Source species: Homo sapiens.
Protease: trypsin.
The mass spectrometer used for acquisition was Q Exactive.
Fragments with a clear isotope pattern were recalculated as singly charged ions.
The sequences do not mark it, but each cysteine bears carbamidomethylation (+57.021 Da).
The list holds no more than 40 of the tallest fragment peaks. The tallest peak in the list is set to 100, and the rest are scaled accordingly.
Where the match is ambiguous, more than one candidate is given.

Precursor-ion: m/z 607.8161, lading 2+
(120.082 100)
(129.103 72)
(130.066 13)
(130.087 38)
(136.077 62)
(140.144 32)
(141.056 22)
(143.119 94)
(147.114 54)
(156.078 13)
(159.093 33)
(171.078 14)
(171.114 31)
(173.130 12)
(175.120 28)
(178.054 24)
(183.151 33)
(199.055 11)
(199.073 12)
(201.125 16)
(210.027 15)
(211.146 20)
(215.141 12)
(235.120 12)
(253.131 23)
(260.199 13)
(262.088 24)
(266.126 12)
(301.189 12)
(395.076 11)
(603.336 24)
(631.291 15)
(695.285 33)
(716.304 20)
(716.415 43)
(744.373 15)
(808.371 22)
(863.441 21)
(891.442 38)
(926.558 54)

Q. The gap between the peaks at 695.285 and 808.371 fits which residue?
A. The residue matching the gap of 113.086 is leucine or isoleucine (L/I), residue mass 113.084.

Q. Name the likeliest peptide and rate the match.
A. M(+15.99)RFDEIFLK (firm)

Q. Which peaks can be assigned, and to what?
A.
- immonium F, 120.082
- y1-H2O, 129.103
- y1, 147.114
- b7-CH4SO, 891.442
- y1-NH3, 130.087
- b5, 695.285
- b6, 808.371
- b6-CH4SO, 744.373
- y2, 260.199

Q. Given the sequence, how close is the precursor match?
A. The mass error is +0.9 ppm, as the calculated m/z is 607.8155.

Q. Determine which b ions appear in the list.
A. b5 and b6.

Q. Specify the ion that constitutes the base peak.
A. m/z 120.082 is labelled immonium F, which refers to the immonium ion of phenylalanine.